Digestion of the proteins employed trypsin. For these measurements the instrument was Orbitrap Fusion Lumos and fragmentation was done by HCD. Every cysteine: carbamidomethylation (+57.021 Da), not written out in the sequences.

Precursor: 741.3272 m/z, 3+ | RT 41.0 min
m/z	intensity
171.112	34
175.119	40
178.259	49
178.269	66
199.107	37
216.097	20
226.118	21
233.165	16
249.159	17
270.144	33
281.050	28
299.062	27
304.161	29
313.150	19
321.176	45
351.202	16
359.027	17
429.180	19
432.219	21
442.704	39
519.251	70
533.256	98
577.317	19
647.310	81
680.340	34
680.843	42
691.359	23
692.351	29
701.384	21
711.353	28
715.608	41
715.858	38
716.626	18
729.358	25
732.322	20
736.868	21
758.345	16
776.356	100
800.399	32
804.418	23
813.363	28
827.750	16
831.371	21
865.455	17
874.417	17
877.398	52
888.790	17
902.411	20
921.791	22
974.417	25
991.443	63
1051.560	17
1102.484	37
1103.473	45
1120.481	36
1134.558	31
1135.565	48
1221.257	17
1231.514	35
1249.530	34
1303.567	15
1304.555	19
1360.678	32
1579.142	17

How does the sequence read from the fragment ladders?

The neutral mass calculated from the precursor m/z 741.3272 and charge 3+ is 2220.960 Da.

We read the y series from the C-terminus, starting from water plus a proton (19.018):
y1 175.119: +156.101 = R
y2 304.161: +129.042 = E
y3 432.219: +128.058 = Q
y4 519.251: +87.032 = S
y5 647.310: +128.059 = Q
y6 776.356: +129.046 = E
y7 877.398: +101.042 = T
y8 991.443: +114.045 = N
y9 1120.481: +129.038 = E
y10 1249.530: +129.049 = E
How far from the last y ion to MH+? 972.44 = residues not identified by this step

b series | from N-terminus | start H+ (1.007):
b? 831.371: +830.364 = residues not identified by this step
b? 902.411: +71.040 = A
b? 1102.484: +200.073 = a gap that fits A + E (order open)

Across the two ladders, b 902.411 to the complement of y 1249.530: 71.03 = A

The steps fix [gap 830.364]AAEENTEQSQER, where a mass stands for residues that they leave open.

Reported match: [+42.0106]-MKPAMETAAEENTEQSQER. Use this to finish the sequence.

- [+42.0106]-MKPAMET: calculated 830.367, observed 830.364
Its calculated mass is 2220.963 Da, and the precursor gives 2220.960.

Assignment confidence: confident
Marked peaks: 175.119 y1+; 304.161 y2+; 432.219 y3+; 519.251 y4+; 647.310 y5+; 776.356 y6+; 877.398 y7+; 991.443 y8+; 1120.481 y9+; 1249.530 y10+; 831.371 b7+; 902.411 b8+; 1102.484 b10+; 758.345 y6-H2O+; 974.417 y8-NH3+; 813.363 b7-H2O+; 442.704 b8-H2O++; 874.417 a8+; 429.180 int. PAME